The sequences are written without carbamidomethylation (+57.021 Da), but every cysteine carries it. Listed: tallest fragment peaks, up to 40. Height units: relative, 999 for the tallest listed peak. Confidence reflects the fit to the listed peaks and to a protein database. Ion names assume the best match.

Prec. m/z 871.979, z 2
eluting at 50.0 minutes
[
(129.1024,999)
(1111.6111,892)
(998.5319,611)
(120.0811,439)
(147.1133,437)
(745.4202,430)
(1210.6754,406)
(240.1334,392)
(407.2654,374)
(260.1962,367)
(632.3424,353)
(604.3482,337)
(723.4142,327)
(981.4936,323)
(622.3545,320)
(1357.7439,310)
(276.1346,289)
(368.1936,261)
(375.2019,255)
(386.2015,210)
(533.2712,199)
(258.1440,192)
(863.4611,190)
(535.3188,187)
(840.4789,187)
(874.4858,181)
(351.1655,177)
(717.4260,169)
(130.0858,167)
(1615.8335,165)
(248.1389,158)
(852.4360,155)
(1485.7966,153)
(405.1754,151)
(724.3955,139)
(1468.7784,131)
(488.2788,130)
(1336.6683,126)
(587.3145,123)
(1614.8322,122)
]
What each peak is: 147.1133 = y1 | 260.1962 = y2 | 407.2654 = y3 | 535.3188 = y4 | 622.3545 = y5 | 723.4142 = y6 | 998.5319 = y8 | 1111.6111 = y9 | 1210.6754 = y10 | 1357.7439 = y11 | 1485.7966 = y12 | 1614.8322 = y13 | 258.1440 = b2 | 386.2015 = b3 | 533.2712 = b4 | 632.3424 = b5 | 745.4202 = b6 | 1336.6683 = b11 | 129.1024 = y1-H2O | 130.0858 = y1-NH3 | 604.3482 = y5-H2O | 981.4936 = y8-NH3 | 1468.7784 = y12-NH3 | 240.1334 = b2-H2O | 368.1936 = b3-H2O | 717.4260 = a6 | 863.4611 = p-NH3++ | 248.1389 = QF-CO internal | 276.1346 = QF internal | 375.2019 = QFV internal | 405.1754 = EQF internal | 120.0811 = imm F | 1615.8335 = y13 M+1
Top candidate: KEQFVIQFTSQFLK
Conf.: confident
Modified residues: none | Elemental formula: C83H127N19O22 | Intensity explained: 91% | Observed mass: 1741.943 Da | Order taken from the database: Q7-F8

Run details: The sample: run type: standard. Fragmentation: HCD. The sample consists of synthetic peptides.